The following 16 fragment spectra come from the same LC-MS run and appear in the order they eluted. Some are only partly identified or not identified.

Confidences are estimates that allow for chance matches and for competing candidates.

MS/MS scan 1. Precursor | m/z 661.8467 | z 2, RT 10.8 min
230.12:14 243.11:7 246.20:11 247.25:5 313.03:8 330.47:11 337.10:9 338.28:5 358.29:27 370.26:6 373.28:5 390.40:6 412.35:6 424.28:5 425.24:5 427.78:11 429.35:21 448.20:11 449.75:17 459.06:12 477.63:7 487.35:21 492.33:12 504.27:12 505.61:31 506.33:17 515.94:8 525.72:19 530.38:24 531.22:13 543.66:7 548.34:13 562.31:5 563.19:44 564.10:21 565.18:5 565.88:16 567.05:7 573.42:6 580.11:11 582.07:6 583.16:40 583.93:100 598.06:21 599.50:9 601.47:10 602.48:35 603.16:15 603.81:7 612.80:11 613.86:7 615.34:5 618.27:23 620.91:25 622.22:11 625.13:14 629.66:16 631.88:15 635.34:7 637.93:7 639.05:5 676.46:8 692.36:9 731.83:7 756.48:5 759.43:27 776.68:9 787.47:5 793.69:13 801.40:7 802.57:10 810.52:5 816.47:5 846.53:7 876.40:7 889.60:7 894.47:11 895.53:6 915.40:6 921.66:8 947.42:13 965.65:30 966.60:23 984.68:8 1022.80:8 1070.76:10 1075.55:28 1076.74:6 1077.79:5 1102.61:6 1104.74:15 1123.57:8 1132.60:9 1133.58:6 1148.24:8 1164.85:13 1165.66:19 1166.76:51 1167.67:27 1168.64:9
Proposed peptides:
1. (+229.16)-QATTQSSSQR, very high
Explained peaks: 390.40 y_3, 692.36 y_6, 894.47 y_8, 965.65 y_9, 358.29 b_1, 429.35 b_2, 530.38 b_3, 759.43 b_5, 846.53 b_6, 373.28 y_3-NH3, 876.40 y_8-H2O, 412.35 b_2-NH3, 895.53 y_8 iso1, 966.60 y_9 iso1

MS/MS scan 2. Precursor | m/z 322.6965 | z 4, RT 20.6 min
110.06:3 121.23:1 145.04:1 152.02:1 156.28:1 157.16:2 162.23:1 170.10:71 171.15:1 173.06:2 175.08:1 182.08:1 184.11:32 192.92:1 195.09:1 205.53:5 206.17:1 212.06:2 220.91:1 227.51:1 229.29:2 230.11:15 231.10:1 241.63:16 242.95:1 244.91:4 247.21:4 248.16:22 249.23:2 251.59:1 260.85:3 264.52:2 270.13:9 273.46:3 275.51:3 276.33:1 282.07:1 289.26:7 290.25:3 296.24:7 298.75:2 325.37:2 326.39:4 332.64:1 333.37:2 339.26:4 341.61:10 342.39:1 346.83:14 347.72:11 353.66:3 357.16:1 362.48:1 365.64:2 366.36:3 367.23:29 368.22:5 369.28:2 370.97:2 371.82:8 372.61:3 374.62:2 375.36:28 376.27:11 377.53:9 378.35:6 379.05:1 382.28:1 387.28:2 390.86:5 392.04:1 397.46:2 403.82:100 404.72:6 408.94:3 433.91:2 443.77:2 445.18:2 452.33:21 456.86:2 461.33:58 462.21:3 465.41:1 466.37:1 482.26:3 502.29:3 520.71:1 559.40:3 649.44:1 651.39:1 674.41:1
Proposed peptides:
1. (+229.16)-HMLIGMK(+229.16), high
Explained peaks: 461.33 y_6++, 367.23 b_1, 184.11 b_1++, 110.06 imm(H), 368.22 b_1 iso1

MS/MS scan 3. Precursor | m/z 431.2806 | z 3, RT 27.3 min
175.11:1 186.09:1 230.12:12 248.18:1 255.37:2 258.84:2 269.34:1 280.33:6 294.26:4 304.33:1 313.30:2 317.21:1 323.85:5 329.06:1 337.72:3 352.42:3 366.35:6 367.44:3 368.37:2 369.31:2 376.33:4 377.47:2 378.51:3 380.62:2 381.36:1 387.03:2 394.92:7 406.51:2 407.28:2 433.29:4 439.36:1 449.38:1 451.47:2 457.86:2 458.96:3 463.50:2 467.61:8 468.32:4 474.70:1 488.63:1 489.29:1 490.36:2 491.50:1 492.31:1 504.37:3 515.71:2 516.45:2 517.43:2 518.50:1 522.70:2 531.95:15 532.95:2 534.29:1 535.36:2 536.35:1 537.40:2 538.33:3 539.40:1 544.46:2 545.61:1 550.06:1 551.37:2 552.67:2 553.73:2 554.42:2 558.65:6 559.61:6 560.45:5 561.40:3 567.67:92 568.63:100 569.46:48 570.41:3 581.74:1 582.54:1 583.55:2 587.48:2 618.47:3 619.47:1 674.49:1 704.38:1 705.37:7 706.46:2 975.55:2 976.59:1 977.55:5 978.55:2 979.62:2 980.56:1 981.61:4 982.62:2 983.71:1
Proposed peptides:
1. (+229.16)-K(+229.16)SGGAGK(+229.16), high
Explained peaks: 376.33 y_1, 433.29 y_2, 504.37 y_3, 618.47 y_5, 705.37 y_6, 294.26 b_1++, 337.72 b_2++, 366.35 b_3++, 394.92 b_4++, 458.96 b_6++, 619.47 y_5 iso1, 706.46 y_6 iso1

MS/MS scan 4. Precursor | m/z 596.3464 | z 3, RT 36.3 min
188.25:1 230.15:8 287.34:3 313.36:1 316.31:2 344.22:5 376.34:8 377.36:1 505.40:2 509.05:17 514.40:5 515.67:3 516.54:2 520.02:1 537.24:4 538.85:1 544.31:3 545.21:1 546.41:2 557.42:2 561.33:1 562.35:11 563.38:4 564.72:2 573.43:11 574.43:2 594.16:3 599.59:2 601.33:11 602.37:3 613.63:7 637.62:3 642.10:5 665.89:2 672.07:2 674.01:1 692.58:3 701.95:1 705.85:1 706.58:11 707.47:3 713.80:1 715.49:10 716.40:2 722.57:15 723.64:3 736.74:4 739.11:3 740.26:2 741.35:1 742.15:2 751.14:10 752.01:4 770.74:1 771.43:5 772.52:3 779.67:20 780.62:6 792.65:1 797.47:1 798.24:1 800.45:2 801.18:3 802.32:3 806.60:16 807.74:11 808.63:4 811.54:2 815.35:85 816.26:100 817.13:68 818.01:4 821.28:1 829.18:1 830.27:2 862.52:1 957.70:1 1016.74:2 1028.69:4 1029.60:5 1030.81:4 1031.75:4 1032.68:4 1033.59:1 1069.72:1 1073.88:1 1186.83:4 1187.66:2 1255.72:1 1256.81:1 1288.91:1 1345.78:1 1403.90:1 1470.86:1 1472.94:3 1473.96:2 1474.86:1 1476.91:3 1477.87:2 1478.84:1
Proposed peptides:
1. (+229.16)-ILQVFWEEHK(+229.16), moderate
Explained peaks: 376.34 y_1, 771.43 y_4, 722.57 y_9++, 509.05 b_6++, 573.43 b_7++, 706.58 b_9++, 377.36 y_1 iso1, 772.52 y_4 iso1

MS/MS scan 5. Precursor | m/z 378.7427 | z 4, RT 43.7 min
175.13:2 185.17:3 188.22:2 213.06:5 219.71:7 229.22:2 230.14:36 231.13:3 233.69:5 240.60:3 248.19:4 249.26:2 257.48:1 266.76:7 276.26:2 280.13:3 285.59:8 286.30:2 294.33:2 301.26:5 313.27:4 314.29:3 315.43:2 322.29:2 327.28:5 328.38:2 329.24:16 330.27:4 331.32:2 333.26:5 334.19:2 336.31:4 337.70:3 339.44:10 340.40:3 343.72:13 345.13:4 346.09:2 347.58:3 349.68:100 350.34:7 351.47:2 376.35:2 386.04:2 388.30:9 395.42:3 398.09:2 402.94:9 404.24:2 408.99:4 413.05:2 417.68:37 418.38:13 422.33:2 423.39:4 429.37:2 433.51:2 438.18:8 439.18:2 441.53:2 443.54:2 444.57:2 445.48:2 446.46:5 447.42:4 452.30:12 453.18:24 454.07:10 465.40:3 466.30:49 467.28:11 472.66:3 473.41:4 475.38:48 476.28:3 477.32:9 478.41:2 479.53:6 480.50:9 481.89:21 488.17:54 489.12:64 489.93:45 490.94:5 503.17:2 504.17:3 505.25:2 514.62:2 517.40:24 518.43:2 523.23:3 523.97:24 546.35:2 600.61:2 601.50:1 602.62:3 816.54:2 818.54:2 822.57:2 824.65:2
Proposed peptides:
1. (+229.16)-VHPDK(+229.16)TK(+229.16), very high
Explained peaks: 376.35 y_1, 477.32 y_2, 417.68 y_3++, 475.38 y_4++, 523.97 y_5++, 349.68 y_5+++, 329.24 b_1, 466.30 b_2, 301.26 a_1, 438.18 a_2, 467.28 b_2 iso1, 478.41 y_2 iso1

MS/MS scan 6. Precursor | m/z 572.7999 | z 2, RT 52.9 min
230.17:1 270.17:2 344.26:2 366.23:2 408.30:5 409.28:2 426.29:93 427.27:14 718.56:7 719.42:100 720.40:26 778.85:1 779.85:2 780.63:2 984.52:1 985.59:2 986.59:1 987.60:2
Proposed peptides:
1. (+229.16)-NPYDPPGR, high
Explained peaks: 426.29 y_4, 344.26 b_1, 719.42 b_4, 408.30 y_4-H2O, 427.27 y_4 iso1, 720.40 b_4 iso1

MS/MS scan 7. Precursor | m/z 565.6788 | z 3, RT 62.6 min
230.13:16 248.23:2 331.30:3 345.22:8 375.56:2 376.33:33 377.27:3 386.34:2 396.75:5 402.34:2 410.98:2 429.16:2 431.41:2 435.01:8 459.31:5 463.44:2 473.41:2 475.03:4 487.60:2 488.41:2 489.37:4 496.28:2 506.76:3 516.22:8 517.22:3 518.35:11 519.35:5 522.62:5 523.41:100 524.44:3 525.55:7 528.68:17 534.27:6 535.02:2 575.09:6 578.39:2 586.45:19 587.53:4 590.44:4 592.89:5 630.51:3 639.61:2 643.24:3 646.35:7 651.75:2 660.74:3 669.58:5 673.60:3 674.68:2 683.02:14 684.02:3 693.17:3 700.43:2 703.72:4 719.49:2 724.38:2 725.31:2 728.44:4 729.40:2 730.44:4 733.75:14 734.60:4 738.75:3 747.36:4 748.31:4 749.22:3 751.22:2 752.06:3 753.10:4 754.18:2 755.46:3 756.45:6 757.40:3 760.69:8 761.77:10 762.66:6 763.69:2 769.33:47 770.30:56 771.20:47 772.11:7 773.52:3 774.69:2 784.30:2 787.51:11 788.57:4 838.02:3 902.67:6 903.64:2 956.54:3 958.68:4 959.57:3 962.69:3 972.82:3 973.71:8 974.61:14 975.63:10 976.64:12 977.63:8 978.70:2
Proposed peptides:
1. (+229.16)-TSEVTSQK(+229.16)K(+229.16), high
Explained peaks: 376.33 y_1, 733.75 y_2, 683.02 y_8++, 331.30 b_1, 646.35 b_4, 747.36 b_5, 377.27 y_1 iso1, 734.60 y_2 iso1

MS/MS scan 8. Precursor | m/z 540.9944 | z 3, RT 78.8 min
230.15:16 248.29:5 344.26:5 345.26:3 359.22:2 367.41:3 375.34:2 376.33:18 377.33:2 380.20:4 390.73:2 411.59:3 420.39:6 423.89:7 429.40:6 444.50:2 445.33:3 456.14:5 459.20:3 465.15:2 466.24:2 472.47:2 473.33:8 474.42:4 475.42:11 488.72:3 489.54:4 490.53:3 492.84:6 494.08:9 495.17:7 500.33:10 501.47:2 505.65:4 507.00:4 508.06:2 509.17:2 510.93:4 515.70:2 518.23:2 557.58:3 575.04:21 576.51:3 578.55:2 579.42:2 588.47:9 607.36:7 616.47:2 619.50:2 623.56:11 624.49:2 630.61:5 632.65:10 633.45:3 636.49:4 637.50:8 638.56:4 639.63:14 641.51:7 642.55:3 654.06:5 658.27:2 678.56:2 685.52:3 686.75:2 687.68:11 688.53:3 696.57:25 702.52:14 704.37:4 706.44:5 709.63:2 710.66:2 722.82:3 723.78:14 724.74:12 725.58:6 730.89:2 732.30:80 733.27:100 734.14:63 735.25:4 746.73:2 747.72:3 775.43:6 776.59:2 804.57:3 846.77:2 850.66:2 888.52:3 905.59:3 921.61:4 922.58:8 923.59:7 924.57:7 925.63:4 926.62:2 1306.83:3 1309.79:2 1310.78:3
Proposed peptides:
1. (+229.16)-NEC(+57.02)AAIK(+229.16)K(+229.16), very high
Explained peaks: 376.33 y_1, 733.27 y_2, 846.77 y_3, 575.04 y_6++, 639.63 y_7++, 344.26 b_1, 473.33 b_2, 704.37 b_4, 775.43 b_5, 888.52 b_6, 623.56 b_7++, 377.33 y_1 iso1, 776.59 b_5 iso1

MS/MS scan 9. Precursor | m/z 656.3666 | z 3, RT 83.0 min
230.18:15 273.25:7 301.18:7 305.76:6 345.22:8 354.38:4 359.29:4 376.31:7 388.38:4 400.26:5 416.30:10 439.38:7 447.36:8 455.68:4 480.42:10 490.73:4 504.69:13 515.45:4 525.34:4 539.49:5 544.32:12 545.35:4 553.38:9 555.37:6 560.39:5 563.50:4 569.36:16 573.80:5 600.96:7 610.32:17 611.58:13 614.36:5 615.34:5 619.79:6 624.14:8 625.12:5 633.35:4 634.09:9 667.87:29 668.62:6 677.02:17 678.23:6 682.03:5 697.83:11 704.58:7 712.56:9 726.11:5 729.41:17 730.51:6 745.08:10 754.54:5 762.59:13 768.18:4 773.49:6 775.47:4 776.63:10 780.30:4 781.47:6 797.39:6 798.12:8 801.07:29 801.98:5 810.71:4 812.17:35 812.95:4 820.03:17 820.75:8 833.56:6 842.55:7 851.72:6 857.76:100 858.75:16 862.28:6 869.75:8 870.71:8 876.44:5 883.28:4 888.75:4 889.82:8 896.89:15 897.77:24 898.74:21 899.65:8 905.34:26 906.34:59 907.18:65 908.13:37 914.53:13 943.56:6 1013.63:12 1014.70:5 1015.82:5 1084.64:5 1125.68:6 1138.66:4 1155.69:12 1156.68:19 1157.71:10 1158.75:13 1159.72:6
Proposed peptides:
1. (+229.16)-DAQANITNTNYK(+229.16)R, high
Explained peaks: 1125.68 y_7, 563.50 y_7++, 677.02 y_9++, 712.56 y_10++, 776.63 y_11++, 812.17 y_12++, 345.22 b_1, 416.30 b_2, 544.32 b_3, 615.34 b_4, 729.41 b_5, 842.55 b_6, 943.56 b_7, 1158.75 b_9, 896.89 b_12++, 545.35 b_3 iso1, 730.51 b_5 iso1, 1159.72 b_9 iso1

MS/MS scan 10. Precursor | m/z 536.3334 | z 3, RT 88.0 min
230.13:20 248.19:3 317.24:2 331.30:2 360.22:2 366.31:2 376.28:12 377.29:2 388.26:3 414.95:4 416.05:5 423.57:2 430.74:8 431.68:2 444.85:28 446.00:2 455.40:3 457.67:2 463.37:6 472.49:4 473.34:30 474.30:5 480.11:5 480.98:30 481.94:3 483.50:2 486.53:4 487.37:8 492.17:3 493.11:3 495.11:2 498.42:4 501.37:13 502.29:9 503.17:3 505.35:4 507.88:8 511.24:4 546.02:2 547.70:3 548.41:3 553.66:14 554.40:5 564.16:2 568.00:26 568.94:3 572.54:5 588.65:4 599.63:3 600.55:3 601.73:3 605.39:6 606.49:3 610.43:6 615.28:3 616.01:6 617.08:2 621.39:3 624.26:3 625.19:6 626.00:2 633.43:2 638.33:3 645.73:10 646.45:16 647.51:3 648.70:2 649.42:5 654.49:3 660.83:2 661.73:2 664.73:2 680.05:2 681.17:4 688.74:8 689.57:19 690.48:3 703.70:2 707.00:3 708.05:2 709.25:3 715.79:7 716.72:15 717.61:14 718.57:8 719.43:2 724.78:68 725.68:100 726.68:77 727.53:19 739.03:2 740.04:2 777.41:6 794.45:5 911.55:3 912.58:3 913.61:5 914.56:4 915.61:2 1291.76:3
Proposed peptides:
1. (+229.16)-SANFQK(+229.16)PK(+229.16), high
Explained peaks: 376.28 y_1, 473.34 y_2, 553.66 y_5++, 645.73 y_7++, 317.24 b_1, 388.26 b_2, 649.42 b_4, 777.41 b_5, 568.00 b_6++, 360.22 a_2, 377.29 y_1 iso1

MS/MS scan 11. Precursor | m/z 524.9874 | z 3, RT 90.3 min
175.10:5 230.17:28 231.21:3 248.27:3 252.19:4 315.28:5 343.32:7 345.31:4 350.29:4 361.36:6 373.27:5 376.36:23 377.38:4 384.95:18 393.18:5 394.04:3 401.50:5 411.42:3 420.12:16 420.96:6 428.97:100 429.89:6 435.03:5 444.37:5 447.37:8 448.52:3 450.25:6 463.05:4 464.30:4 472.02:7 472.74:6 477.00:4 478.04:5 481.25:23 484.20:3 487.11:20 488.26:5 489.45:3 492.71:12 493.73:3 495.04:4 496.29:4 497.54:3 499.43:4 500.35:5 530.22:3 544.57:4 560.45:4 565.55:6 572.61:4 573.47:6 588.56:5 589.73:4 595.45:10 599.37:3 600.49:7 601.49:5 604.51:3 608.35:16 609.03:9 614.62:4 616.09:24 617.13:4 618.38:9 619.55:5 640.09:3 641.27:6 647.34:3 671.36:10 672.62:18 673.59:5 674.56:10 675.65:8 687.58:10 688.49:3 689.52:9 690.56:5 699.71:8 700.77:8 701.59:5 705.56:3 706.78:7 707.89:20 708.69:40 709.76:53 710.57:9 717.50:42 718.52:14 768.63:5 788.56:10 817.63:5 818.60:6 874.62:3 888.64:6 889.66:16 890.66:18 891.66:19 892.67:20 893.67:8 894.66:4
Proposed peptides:
1. (+229.16)-LTSGEAPGVRK(+229.16), high
Explained peaks: 376.36 y_1, 428.97 y_6++, 616.09 y_10++, 343.32 b_1, 444.37 b_2, 588.56 b_4, 717.50 b_5, 788.56 b_6, 377.38 y_1 iso1, 718.52 b_5 iso1

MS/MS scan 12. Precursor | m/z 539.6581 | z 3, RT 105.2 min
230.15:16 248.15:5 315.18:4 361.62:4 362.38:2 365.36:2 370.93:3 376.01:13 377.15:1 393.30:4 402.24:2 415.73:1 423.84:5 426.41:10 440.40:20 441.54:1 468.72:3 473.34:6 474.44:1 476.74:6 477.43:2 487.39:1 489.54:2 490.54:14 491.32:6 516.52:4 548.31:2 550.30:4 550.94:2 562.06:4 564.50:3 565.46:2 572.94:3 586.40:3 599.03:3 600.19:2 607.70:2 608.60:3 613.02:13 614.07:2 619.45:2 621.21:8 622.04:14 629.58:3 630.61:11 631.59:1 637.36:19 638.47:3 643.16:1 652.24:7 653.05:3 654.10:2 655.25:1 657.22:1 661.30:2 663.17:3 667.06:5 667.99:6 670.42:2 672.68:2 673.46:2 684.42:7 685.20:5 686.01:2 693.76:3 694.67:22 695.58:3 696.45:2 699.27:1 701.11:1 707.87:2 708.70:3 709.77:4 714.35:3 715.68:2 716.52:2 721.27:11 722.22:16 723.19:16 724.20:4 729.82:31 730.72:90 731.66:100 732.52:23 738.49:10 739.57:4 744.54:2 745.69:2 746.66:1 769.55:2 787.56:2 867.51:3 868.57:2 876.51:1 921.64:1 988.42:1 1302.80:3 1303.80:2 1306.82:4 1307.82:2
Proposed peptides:
1. (+229.16)-YK(+229.16)ETFNK(+229.16), very high
Explained peaks: 637.36 y_3, 738.49 y_4, 867.51 y_5, 393.30 b_1, 440.40 b_3++, 564.50 b_5++, 621.21 b_6++, 473.34 y_2-NH3, 376.01 b_2++ or y_1, 490.54 y_2 or b_4++, 474.44 y_2-NH3 iso1, 638.47 y_3 iso1, 739.57 y_4 iso1, 868.57 y_5 iso1

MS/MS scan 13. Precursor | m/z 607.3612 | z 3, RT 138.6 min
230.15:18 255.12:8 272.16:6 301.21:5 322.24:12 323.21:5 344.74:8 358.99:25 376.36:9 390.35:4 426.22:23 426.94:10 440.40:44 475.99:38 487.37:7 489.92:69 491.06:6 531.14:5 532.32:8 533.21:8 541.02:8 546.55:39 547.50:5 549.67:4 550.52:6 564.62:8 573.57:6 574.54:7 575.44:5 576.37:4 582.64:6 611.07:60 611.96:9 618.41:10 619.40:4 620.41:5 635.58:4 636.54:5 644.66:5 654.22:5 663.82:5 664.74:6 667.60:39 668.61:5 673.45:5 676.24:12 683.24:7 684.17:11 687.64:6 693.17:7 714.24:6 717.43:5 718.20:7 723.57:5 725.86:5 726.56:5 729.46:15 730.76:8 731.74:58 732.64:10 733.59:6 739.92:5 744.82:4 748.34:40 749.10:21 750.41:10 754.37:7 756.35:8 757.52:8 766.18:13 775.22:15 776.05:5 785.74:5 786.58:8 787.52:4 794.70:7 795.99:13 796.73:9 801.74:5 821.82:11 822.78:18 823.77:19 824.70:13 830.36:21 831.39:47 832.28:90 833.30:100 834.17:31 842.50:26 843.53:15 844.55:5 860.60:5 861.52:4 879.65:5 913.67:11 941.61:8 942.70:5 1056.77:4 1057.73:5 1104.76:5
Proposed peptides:
1. (+229.16)-EK(+229.16)YVLELQSPR, very high
Explained peaks: 272.16 y_2, 729.46 y_6, 842.50 y_7, 941.61 y_8, 440.40 b_3++, 489.92 b_4++, 546.55 b_5++, 611.07 b_6++, 667.60 b_7++, 775.22 b_9++, 823.77 b_10++, 731.74 y_10++ or b_8++, 843.53 y_7 iso1, 942.70 y_8 iso1

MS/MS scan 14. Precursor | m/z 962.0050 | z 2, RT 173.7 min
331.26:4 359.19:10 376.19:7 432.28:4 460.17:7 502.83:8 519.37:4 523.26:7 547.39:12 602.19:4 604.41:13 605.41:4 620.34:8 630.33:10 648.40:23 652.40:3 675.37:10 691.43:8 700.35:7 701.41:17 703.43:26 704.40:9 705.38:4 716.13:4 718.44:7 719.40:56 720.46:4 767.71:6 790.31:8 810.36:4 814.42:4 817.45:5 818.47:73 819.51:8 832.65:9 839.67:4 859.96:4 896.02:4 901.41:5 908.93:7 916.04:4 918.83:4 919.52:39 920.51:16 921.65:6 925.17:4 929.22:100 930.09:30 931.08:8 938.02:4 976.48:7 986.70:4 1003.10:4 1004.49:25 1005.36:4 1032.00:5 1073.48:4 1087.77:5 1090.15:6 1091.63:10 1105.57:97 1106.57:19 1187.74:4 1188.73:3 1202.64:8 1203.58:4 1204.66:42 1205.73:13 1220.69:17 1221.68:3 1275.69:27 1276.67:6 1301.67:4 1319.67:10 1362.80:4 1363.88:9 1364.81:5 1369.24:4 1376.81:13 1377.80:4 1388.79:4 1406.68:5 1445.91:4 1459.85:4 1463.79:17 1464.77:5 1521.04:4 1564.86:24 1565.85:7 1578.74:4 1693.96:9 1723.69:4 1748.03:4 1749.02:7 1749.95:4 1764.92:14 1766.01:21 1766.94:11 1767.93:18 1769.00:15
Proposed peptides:
1. (+229.16)-ETSTAVWSEVSATVAR, very high
Explained peaks: 604.41 y_6, 703.43 y_7, 832.65 y_8, 919.52 y_9, 1105.57 y_10, 1204.66 y_11, 1275.69 y_12, 1376.81 y_13, 1463.79 y_14, 1564.86 y_15, 359.19 b_1, 547.39 b_3, 648.40 b_4, 719.40 b_5, 818.47 b_6, 1004.49 b_7, 1091.63 b_8, 1220.69 b_9, 1319.67 b_10, 1406.68 b_11, 1578.74 b_13, 1749.02 b_15, 814.42 y_8-H2O, 1187.74 y_11-NH3, 630.33 b_4-H2O, 701.41 b_5-H2O, 986.70 b_7-H2O, 1073.48 b_8-H2O, 1202.64 b_9-H2O, 1301.67 b_10-H2O, 1388.79 b_11-H2O, 1459.85 b_12-H2O, 331.26 a_1, 432.28 a_2, 519.37 a_3, 620.34 a_4, 691.43 a_5, 976.48 a_7, 605.41 y_6 iso1, 704.40 y_7 iso1, 720.46 b_5 iso1, 819.51 b_6 iso1, 920.51 y_9 iso1, 1005.36 b_7 iso1, 1106.57 y_10 iso1, 1188.73 y_11-NH3 iso1, 1203.58 b_9-H2O iso1, 1205.73 y_11 iso1, 1221.68 b_9 iso1, 1276.67 y_12 iso1, 1377.80 y_13 iso1, 1464.77 y_14 iso1, 1565.85 y_15 iso1, 1749.95 b_15 iso1

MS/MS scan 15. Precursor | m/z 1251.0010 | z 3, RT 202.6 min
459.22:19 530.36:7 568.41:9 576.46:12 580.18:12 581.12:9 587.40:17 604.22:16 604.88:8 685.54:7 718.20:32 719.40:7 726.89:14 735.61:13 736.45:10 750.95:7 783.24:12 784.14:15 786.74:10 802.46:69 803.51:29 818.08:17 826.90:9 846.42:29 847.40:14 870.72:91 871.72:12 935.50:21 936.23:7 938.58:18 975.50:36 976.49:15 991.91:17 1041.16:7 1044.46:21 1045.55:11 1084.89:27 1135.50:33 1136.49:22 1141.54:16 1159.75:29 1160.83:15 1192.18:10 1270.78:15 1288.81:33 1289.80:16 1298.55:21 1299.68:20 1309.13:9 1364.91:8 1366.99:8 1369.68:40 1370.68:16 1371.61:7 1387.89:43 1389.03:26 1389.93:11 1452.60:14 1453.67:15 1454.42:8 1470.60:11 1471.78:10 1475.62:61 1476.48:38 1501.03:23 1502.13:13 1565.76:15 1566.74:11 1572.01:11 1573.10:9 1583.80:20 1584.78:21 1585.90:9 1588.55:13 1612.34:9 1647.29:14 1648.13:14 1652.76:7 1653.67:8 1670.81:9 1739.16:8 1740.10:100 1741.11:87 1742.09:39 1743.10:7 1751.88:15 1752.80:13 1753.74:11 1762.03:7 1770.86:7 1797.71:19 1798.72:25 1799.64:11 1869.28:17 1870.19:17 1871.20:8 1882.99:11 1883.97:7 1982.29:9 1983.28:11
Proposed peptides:
1. (+229.16)-NDAGMQEC(+57.02)YATLSVLEPAAIVEK(+229.16)PESIK(+229.16), very high
Explained peaks: 576.46 y_3, 802.46 y_5, 1159.75 y_6, 1288.81 y_7, 1387.89 y_8, 1501.03 y_9, 750.95 y_9++, 1572.01 y_10, 786.74 y_10++, 1740.10 y_12, 870.72 y_12++, 1869.28 y_13, 1982.29 y_14, 991.91 y_14++, 1041.16 y_15++, 1084.89 y_16++, 1141.54 y_17++, 1309.13 y_20++, 459.22 b_2, 530.36 b_3, 587.40 b_4, 846.42 b_6, 975.50 b_7, 1135.50 b_8, 1298.55 b_9, 1369.68 b_10, 1470.60 b_11, 1583.80 b_12, 1670.81 b_13, 1882.99 b_15, 1475.62 b_23++, 1588.55 b_25++, 1270.78 y_7-H2O, 1452.60 b_11-H2O, 1565.76 b_12-H2O, 1652.76 b_13-H2O, 1653.67 b_13-NH3, 1453.67 y_22++ or b_11-NH3, 803.51 y_5 iso1, 847.40 b_6 iso1, 976.49 b_7 iso1, 1136.49 b_8 iso1, 1160.83 y_6 iso1, 1289.80 y_7 iso1, 1299.68 b_9 iso1, 1370.68 b_10 iso1, 1471.78 b_11 iso1, 1502.13 y_9 iso1, 1573.10 y_10 iso1, 1584.78 b_12 iso1, 1741.11 y_12 iso1, 1870.19 y_13 iso1, 1883.97 b_15 iso1, 1983.28 y_14 iso1

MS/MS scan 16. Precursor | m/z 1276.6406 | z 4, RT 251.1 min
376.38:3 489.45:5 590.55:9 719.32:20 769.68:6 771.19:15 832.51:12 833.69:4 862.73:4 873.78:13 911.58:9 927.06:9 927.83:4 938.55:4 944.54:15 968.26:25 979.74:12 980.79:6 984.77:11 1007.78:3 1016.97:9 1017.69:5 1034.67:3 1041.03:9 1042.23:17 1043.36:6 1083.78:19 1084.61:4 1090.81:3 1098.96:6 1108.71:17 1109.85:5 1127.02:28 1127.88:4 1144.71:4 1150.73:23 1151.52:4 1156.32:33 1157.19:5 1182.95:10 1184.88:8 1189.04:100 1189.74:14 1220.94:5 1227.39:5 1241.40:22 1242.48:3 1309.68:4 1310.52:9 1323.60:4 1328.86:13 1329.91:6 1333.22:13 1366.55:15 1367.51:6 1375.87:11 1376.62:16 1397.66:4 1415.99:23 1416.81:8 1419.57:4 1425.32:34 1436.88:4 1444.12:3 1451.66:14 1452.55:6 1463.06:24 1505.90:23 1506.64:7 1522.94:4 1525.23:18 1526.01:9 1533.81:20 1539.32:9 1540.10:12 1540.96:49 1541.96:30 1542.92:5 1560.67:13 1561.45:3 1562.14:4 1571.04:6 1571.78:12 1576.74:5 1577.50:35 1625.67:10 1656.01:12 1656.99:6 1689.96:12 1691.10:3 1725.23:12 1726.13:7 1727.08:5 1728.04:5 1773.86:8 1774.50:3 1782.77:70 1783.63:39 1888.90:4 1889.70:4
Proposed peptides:
1. (+229.16)-LK(+229.16)PESMYETWEDDLDGIHIVAFAEEADPDGYEFLETLK(+229.16), very high
Explained peaks: 376.38 y_1, 489.45 y_2, 590.55 y_3, 832.51 y_5, 979.74 y_6, 1108.71 y_7, 1328.86 y_9, 1540.96 y_11, 771.19 y_11++, 1656.01 y_12, 1189.74 y_29+++, 1144.71 b_6, 1436.88 b_8, 862.73 b_10++, 927.06 b_11++, 984.77 b_12++, 1042.23 b_13++, 1156.32 b_15++, 1241.40 b_17++, 1309.68 b_18++, 1366.55 b_19++, 1415.99 b_20++, 944.54 b_20+++, 1451.66 b_21++, 968.26 b_21+++, 1525.23 b_22++, 1016.97 b_22+++, 1560.67 b_23++, 1083.78 b_24+++, 1725.23 b_26++, 1782.77 b_27++, 1189.04 b_27+++, 1375.87 b_32+++, 1539.32 b_36+++, 1090.81 y_7-H2O, 1522.94 y_11-H2O, 719.32 y_4 or b_8++, 833.69 y_5 iso1, 980.79 y_6 iso1, 1109.85 y_7 iso1, 1329.91 y_9 iso1, 1541.96 y_11 iso1, 1656.99 y_12 iso1

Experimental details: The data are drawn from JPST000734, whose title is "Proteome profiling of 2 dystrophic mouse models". Sample origin: Mus musculus. Proteins were digested with trypsin. Note that the data were acquired on Q Exactive with CID fragmentation. Low-resolution MS/MS; allow 0.5 m/z on fragment masses.